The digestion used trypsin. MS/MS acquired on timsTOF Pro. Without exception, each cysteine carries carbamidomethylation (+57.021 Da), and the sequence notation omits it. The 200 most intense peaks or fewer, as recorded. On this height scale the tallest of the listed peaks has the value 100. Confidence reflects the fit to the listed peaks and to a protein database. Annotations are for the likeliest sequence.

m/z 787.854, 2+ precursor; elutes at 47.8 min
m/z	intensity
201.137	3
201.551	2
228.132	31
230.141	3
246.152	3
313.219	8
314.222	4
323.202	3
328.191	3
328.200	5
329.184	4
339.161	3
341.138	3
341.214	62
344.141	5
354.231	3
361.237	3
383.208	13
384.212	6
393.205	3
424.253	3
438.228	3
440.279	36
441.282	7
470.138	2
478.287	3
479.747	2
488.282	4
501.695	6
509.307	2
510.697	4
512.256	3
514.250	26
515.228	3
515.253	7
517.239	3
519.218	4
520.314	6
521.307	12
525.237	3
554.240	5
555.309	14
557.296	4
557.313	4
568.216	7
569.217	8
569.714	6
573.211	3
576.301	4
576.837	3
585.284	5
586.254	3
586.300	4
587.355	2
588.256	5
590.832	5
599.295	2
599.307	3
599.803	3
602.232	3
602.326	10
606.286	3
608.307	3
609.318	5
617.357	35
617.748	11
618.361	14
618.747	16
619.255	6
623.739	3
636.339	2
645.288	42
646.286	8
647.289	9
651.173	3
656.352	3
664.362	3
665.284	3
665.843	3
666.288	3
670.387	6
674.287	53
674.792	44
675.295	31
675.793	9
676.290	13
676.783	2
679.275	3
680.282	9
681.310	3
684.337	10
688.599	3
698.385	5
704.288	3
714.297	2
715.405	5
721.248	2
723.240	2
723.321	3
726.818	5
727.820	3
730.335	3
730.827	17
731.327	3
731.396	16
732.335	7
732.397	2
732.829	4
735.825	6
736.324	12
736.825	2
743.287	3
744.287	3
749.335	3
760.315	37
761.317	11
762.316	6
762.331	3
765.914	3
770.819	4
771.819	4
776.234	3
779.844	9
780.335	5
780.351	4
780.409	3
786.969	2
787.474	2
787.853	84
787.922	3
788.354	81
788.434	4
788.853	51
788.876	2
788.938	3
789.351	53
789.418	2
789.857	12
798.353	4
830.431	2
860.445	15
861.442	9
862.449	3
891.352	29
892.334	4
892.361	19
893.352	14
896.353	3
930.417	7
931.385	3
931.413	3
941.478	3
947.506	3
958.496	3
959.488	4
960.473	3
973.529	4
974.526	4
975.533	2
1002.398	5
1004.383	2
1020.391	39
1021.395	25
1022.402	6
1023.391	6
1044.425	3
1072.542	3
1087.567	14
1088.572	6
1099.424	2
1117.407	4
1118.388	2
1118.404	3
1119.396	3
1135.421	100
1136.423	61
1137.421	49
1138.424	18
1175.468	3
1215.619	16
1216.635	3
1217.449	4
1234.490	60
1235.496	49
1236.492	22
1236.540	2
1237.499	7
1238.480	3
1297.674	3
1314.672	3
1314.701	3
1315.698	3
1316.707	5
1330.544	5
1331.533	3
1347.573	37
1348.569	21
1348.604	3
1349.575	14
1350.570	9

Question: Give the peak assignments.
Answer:
246.15: y2 +AR
383.21: y3 +H
514.25: y4 +M
645.29: y5 +M
760.32: y6 +D
891.35: y7 +M
1020.39: y8 +E
510.70: y8²⁺
1135.42: y9 +D
568.22: y9²⁺
1234.49: y10 +V
617.75: y10²⁺
1347.57: y11 +L
674.29: y11²⁺
730.83: y12²⁺ +I
228.13: b2 +NI
341.21: b3 +L
440.28: b4 +V
555.31: b5 +D
684.34: b6 +E
930.42: b8 +MD
665.28: b11²⁺ +MMH
743.29: y6-NH3
1002.40: y8-H2O
501.70: y8-H2O²⁺
1117.41: y9-H2O
1118.39: y9-NH3
1217.45: y10-NH3
1330.54: y11-NH3
323.20: b3-H2O
798.35: b7-NH3
1044.43: b9-NH3
1175.47: b10-NH3
313.22: a3
656.35: a6
787.85: precursor²⁺
344.14: int VDE
314.22: a3 isotope
384.21: y3 isotope
441.28: b4 isotope
515.25: y4 isotope
646.29: y5 isotope
674.79: y11²⁺ isotope
675.30: y11²⁺ 2nd isotope
675.79: y11²⁺ 3rd isotope
731.33: y12²⁺ isotope
761.32: y6 isotope
762.32: y6 2nd isotope
788.35: precursor²⁺ isotope
788.85: precursor²⁺ 2nd isotope
789.35: precursor²⁺ 3rd isotope
892.36: y7 isotope
931.41: b8 isotope
1021.40: y8 isotope
1022.40: y8 2nd isotope
1118.40: y9-H2O isotope
1119.40: y9-NH3 isotope
1136.42: y9 isotope
1137.42: y9 2nd isotope
1138.42: y9 3rd isotope
1235.50: y10 isotope
1236.49: y10 2nd isotope
1237.50: y10 3rd isotope
1348.57: y11 isotope
1349.58: y11 2nd isotope
1350.57: y11 3rd isotope

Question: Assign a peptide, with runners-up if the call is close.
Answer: {"NILVDEMDMMHAR": "99%"}